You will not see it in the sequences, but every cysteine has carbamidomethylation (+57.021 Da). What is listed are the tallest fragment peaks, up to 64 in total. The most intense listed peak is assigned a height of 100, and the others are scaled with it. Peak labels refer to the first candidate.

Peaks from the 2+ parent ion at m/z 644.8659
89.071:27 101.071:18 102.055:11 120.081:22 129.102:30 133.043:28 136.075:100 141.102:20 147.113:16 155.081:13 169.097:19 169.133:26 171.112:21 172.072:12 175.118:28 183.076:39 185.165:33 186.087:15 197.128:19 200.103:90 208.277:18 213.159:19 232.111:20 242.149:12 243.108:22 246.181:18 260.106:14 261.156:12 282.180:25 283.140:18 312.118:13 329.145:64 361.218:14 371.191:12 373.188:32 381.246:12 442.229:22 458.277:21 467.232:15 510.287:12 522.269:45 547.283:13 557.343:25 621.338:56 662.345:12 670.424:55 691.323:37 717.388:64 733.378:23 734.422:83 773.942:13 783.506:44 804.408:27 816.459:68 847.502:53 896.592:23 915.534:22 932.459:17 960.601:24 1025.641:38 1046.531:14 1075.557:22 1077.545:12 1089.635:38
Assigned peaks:
imm. Q 101.071
imm. E 102.055
y1+ 175.118
b2-NH3+ 183.076
b2+ 200.103
b3-NH3+ 312.118
b3+ 329.145
internal QEL 371.191
b4+ 442.229
y4+ 522.269
y5-CH4SO+ 557.343
y5+ 621.338
y6-CH4SO+ 670.424
y6-NH3+ 717.388
y6+ 734.422
y7-CH4SO+ 783.506
y7+ 847.502
y8-CH4SO+ 896.592
y9+ 1089.635
Ranking:
* AQELLIVSM(ox)IR, toss-up, 50%
* AQELLLVSM(ox)IR, toss-up, 50%
These differ only by I and L, which have the same mass.
Measured neutral mass: 1287.717 Da

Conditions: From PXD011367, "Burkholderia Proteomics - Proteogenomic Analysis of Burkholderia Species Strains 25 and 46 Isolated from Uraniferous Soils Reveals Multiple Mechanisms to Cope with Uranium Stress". Sample origin: Burkholderia sp. H5.7(2011). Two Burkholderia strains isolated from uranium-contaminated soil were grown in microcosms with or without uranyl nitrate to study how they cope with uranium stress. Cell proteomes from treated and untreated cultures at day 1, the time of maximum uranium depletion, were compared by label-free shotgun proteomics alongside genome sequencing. Recorded for this sample: strain: SRS-46; genome: SAMN08567954; material: cells; treatment: untreated (no uranium); dose: 0 µM uranium; time: 1 day; medium: 4 M medium with 0.04% yeast extract. For digestion, trypsin was used. The instrument in this experiment was Q Exactive.